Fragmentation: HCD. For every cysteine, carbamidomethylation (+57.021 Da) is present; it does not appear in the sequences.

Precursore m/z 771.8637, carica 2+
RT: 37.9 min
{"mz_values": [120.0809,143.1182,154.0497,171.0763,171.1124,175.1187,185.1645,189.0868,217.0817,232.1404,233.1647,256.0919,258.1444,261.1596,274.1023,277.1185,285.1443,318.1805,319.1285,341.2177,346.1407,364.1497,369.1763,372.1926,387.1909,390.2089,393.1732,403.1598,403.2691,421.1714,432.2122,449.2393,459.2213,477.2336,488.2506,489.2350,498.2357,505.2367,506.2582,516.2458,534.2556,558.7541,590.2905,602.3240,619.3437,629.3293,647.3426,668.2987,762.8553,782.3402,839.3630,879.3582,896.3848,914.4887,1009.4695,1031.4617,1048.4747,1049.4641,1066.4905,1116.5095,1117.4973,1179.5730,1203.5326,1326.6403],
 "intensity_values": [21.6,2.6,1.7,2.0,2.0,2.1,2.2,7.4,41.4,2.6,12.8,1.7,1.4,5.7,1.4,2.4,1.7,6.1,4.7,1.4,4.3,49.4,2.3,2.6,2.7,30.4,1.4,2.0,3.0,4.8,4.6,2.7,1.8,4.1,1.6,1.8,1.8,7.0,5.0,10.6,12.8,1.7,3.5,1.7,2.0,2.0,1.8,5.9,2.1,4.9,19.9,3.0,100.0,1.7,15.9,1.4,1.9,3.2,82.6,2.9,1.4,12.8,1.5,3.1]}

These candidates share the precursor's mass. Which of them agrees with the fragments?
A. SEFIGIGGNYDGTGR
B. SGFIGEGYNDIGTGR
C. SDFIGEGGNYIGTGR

A, SEFIGIGGNYDGTGR. Matching b and y ions: 18 for A, 3 for B and 3 for C.

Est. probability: 99%
Annotated peaks:
120.0809	F immonium
143.1182	IG-CO internal
171.1124	IG internal
175.1187	y1
189.0868	a2
217.0817	b2
232.1404	y2
233.1647	FI-CO internal
256.0919	DGT-H2O internal
261.1596	FI internal
274.1023	DGT internal
277.1185	EF internal
318.1805	FIG internal
341.2177	IGIG internal
346.1407	b3-H2O
364.1497	b3
390.2089	y4
449.2393	a4
459.2213	b4-H2O
477.2336	b4
505.2367	y5
506.2582	a5
516.2458	b5-H2O
534.2556	b5
590.2905	y12++
619.3437	a6
629.3293	b6-H2O
647.3426	b6
668.2987	y6
762.8553	parent-H2O++
782.3402	y7
839.3630	y8
879.3582	y9-NH3
896.3848	y9
1009.4695	y10
1048.4747	y11-H2O
1049.4641	y11-NH3
1066.4905	y11
1179.5730	y12
1326.6403	y13